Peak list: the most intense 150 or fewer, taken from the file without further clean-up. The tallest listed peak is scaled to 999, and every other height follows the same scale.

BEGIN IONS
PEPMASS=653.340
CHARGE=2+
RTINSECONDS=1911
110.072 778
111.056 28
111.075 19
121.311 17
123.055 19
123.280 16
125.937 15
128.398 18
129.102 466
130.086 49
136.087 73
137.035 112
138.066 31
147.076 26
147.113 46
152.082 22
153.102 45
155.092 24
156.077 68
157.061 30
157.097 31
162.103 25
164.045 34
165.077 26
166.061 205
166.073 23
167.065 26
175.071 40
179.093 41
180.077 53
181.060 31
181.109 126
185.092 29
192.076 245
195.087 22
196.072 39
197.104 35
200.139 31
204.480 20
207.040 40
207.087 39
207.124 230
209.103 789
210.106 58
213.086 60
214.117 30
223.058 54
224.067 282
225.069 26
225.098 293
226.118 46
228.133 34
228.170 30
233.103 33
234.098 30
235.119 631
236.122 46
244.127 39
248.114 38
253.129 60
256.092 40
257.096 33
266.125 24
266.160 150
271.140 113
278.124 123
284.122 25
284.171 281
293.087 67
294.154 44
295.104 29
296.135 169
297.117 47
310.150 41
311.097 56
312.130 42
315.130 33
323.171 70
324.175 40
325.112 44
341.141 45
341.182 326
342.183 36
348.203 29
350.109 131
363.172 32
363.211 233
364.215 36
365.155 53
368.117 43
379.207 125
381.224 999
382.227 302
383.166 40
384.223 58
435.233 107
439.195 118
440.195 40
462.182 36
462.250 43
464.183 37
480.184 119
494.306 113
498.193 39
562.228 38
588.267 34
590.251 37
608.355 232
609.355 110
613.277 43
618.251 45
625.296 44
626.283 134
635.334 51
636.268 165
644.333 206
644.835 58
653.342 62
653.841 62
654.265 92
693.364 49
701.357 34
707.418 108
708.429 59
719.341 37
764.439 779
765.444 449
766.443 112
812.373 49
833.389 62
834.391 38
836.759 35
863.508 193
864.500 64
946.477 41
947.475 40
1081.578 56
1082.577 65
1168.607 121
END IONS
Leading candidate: HSSMVGVNLPHK
Posterior probability: 99%
Close rivals: none close
Elemental formula: C56H92N18O16S
Calculated monoisotopic mass: 1304.6659 Da
Explained intensity: 47%
Bonds covered: 11 of 11
Taxon: Homo sapiens
Annotation:
mz,ion
381.224,y3
764.439,y7
110.072,H immonium
129.102,y1-H2O
765.444,y7 isotope
382.227,y3 isotope
225.098,b2
284.171,y2
363.211,y3-H2O
608.355,y5
644.333,precursor-H2O^2
863.508,y8
266.160,y2-H2O
1168.607,y11
494.306,y4
271.140,int GVN
766.443,y7 2nd isotope
609.355,y5 isotope
707.418,y6
1082.577,y10 isotope
653.841,precursor^2 isotope
653.342,precursor^2
384.223,int GVNL
644.835,precursor-H2O^2 isotope
1081.578,y10
130.086,y1-NH3
812.373,b8
147.113,y1
312.130,b3
207.087,b2-H2O
364.215,y3-H2O isotope
197.104,a2
348.203,int LPH
111.075,H immonium isotope

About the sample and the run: organism=Homo sapiens. Dissociation method: HCD.